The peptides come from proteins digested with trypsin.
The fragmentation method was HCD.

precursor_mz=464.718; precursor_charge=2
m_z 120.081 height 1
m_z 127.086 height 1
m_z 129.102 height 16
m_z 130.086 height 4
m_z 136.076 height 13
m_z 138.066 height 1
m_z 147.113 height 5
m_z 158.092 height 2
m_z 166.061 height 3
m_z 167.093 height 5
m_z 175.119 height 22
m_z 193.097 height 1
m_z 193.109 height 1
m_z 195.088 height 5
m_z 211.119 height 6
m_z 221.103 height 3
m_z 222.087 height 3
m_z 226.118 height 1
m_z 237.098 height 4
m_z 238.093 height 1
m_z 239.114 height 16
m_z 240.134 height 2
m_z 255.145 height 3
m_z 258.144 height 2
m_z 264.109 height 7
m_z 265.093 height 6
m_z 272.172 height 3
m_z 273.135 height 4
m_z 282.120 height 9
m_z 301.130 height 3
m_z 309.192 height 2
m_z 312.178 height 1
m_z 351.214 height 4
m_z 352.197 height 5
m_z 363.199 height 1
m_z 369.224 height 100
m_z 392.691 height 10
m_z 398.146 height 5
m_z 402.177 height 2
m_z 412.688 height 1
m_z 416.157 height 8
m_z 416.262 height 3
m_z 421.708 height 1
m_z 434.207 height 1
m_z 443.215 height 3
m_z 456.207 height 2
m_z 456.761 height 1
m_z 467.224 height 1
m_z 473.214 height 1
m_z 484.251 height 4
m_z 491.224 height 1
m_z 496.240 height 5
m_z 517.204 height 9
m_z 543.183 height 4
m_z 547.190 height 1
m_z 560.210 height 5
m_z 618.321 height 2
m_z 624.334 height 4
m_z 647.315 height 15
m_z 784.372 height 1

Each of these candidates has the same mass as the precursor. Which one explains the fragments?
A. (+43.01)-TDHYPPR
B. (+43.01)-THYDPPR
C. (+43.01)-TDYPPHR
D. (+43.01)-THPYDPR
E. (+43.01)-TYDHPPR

B, i.e. (+43.01)-THYDPPR. Matched b and y ions stand at 6 for A, 9 for B, 4 for C, 6 for D and 6 for E.

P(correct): 99%
Ion assignments: 175.119 = y1, 272.172 = y2, 369.224 = y3, 484.251 = y4, 647.315 = y5, 784.372 = y6, 392.691 = y6^2, 282.120 = b2, 560.210 = b4, 158.092 = y1-17, 255.145 = y2-17, 351.214 = y3-18, 352.197 = y3-17, 467.224 = y4-17, 264.109 = b2-18, 456.207 = p-17^2, 273.135 = internal-HY-28, 301.130 = internal-HY, 416.157 = internal-HYD, 136.076 = immonium Y